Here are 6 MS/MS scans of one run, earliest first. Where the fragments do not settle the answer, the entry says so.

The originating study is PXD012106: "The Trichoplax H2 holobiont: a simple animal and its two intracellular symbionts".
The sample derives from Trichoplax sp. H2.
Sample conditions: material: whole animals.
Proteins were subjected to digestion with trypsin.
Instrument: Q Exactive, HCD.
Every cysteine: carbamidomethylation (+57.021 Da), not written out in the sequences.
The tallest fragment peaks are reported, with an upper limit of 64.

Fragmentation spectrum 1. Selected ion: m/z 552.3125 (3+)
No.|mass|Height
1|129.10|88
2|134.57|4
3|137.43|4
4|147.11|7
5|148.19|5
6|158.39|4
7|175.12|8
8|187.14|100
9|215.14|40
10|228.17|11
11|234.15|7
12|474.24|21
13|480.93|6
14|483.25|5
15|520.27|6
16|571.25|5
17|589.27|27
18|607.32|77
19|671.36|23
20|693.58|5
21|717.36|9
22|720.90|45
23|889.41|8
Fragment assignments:
y1	175.12
y4	474.24
y5	589.27
y6	717.36
y8	889.41
y11²⁺	607.32
y12²⁺	671.36
y13²⁺	720.90
y13³⁺	480.93
b2	215.14
a2	187.14
internal VK	228.17
Top hit: TIVKPVKGDKN[Deamidated]GNQR (confidence 0.99)
Precursor mass error: -0.3 ppm

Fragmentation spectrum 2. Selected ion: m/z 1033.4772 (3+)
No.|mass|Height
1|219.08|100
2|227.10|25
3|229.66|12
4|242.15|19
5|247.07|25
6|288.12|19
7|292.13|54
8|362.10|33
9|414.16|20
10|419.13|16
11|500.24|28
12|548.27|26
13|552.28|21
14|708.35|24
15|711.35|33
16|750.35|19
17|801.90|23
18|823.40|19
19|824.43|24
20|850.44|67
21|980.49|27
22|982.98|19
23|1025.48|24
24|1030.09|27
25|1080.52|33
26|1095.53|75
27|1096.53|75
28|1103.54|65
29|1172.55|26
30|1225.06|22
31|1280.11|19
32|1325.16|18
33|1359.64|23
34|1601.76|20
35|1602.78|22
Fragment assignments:
y2	292.13
y5	711.35
y6	824.43
y12	1601.76
b2	247.07
b3	362.10
y23-NH3²⁺	1359.64
a2	219.08
internal TAD	288.12
Top hit: DMDSGTADVIQSQFPHLWEDIKQYCL selected as M+2 (confidence 0.60)

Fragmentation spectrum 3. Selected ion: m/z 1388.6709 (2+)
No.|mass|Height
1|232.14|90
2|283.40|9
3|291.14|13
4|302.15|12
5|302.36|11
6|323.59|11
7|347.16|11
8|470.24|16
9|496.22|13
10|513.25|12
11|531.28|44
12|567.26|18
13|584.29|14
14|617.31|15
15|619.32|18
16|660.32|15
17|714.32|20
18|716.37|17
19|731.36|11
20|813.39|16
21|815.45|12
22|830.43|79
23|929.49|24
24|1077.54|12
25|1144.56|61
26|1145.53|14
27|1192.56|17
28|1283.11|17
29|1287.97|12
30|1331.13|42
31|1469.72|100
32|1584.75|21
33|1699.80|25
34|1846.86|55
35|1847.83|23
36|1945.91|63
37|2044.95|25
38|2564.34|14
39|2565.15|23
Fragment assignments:
y2	232.14
y3	347.16
y5	531.28
y6	660.32
y11	1144.56
y14	1469.72
y15	1584.75
y16	1699.80
y17	1846.86
y19	2044.95
y25²⁺	1331.13
b5	513.25
b6	584.29
b7	731.36
b8	830.43
b9	929.49
b18	1945.91
b3-H2O	291.14
b5-NH3	496.22
b6-NH3	567.26
b7-NH3	714.32
b8-NH3	813.39
internal PGF	302.15
internal PPGFAF	617.31
internal PGFAFV	619.32
Top hit: NPPGFAFVVFDDPLDAQDAVEALDGR selected as M+1 (confidence 0.99)

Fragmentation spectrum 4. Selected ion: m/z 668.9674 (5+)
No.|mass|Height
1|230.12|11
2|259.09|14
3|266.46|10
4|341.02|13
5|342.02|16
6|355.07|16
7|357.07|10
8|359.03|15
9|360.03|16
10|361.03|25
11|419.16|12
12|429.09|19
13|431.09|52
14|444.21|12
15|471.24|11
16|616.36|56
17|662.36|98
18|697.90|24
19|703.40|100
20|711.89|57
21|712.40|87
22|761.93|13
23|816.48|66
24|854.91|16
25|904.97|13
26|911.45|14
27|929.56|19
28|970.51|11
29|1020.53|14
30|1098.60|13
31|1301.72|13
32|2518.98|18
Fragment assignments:
y6	616.36
y7	703.40
y8	816.48
y9	929.56
b12²⁺	662.36
b13²⁺	711.89
b18²⁺	970.51
internal EE	259.09
internal TGEM	419.16
internal VEEL	471.24
b13²⁺ M+1	712.40
Top hit: KKYPNHTVIAGNVVTGEMVEELILSGADIIK selected as M+2 (confidence 0.60)

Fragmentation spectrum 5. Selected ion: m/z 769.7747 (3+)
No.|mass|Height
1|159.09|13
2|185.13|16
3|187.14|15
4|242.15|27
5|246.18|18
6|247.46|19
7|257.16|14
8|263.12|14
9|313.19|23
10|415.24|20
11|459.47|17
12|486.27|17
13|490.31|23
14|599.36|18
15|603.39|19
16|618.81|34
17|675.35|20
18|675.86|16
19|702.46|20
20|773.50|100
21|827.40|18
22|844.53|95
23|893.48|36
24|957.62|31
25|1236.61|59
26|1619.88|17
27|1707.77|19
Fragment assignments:
y2	246.18
y4	490.31
y5	603.39
y6	702.46
y7	773.50
y8	844.53
y9	957.62
b2	185.13
b3	313.19
b8	893.48
b11	1236.61
b11²⁺	618.81
b12²⁺	675.35
internal LQ	242.15
internal AVIM	415.24
Top hit: ALQKPEPEVEDLLAAVIMIVK selected as M+1 (confidence 0.99)

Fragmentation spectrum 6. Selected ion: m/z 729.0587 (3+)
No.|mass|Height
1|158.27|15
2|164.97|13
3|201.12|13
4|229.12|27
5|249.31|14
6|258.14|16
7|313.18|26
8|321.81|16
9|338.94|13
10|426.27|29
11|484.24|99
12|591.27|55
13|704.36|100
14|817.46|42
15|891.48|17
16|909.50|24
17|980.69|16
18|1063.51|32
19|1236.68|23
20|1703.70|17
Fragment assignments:
y5	591.27
y6	704.36
y7	817.46
y9	1063.51
b3	313.18
b4	426.27
b9	909.50
b12	1236.68
y2-H2O	258.14
b9-H2O	891.48
internal LD-CO	201.12
internal LD	229.12
internal PTGLD	484.24
Top hit: QALLPTGLDVLDMLLNSNEK selected as M+1 (confidence 0.90)